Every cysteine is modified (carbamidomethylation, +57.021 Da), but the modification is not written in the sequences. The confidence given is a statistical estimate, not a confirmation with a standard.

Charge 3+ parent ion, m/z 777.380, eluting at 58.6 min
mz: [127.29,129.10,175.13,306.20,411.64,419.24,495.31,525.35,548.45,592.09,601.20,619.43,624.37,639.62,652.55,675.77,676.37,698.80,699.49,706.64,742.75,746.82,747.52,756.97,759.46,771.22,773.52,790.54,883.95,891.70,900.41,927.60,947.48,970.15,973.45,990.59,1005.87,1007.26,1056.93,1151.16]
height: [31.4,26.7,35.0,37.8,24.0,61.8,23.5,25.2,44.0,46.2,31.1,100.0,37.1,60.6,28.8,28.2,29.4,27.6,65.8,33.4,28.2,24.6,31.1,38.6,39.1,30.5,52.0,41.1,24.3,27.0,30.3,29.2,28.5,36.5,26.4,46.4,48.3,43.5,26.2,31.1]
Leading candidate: MGHAGAIISATGDSAAEK[Carbamyl]AEIMR, 0.85
Mods: carbamylation on K18
Molecular formula: C95H160N30O34S2
Monoisotopic mass: 2329.1155 Da
Matched intensity: 43%
Bond coverage: 10 of 22
Species: Methylorubrum extorquens
Order not shown by the fragments: M1-S9, A10-D13, S14-A15
Assigned peaks:
175.13	y1
306.20	y2
419.24	y3
525.35	b6 or b12-H2O++
548.45	y4
592.09	b13++
619.43	y5
675.77	b21+++
706.64	b16++
746.82	y14++
771.22	b17++
773.52	y6-NH3
790.54	y6
947.48	b20-H2O++
990.59	y8

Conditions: Source organism: Methylorubrum extorquens PA1. Sample conditions: strain: PA1; material: bacterial cells. Enzyme used for proteolysis: trypsin. MS/MS on Orbitrap Fusion, fragmentation by HCD. MS2 resolution: low (0.5 m/z tolerance).